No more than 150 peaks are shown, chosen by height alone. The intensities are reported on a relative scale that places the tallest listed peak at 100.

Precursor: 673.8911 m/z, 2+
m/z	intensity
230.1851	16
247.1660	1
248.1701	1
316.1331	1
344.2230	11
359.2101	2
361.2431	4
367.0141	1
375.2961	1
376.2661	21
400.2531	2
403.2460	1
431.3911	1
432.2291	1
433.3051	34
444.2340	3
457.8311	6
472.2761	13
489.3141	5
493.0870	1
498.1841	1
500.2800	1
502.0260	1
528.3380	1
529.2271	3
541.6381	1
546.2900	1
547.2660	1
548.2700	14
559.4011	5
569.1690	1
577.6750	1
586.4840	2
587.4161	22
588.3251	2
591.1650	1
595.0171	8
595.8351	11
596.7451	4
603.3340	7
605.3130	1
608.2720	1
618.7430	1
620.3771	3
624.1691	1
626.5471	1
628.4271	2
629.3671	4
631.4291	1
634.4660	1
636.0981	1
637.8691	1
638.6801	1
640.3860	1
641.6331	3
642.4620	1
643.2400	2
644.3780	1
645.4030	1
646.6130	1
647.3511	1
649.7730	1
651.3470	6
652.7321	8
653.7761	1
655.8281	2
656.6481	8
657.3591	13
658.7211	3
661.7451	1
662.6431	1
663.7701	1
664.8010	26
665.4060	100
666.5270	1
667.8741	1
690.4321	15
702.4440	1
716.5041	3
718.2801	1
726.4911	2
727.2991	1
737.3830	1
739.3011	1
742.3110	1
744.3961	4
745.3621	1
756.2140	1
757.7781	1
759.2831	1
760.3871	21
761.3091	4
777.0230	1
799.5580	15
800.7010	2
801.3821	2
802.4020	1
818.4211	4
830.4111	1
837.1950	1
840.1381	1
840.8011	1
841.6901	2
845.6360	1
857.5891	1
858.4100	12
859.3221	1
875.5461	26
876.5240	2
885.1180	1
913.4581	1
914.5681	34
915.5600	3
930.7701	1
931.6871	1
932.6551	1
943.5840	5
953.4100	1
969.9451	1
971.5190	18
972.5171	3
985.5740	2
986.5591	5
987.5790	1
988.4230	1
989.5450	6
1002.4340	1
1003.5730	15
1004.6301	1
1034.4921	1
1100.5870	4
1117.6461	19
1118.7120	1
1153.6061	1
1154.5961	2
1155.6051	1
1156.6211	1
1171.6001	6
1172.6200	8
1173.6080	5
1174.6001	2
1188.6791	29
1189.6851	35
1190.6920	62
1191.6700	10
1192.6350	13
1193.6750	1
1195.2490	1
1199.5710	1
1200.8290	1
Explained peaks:
m/z 344.2230: b1
m/z 376.2661: y1
m/z 472.2761: b2
m/z 629.3671: a4
m/z 657.3591: b4
m/z 665.4060: precursor-NH3²⁺
m/z 690.4321: y4
m/z 744.3961: b5
m/z 858.4100: b6
m/z 875.5461: y6
m/z 971.5190: b7
m/z 972.5171: b7 isotope
m/z 985.5740: y7-H2O
m/z 986.5591: y7-NH3
m/z 987.5790: y7-NH3 isotope
m/z 1003.5730: y7
Candidate sequences:
- [+229.1629]-NQGQSNLK[+229.1629] (very high, 99%)
Intensity explained: 31%
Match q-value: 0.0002
From protein: Phosphoglucomutase 2 (Pgm2, F7FLB2)
Protein positions: 394-401
Stretches of unproven order: G3-Q4

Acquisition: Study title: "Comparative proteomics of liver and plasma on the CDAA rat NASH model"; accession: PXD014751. Sample origin: Rattus norvegicus. Digestion enzyme: trypsin. Fragmentation: CID; instrument: Orbitrap Fusion Lumos.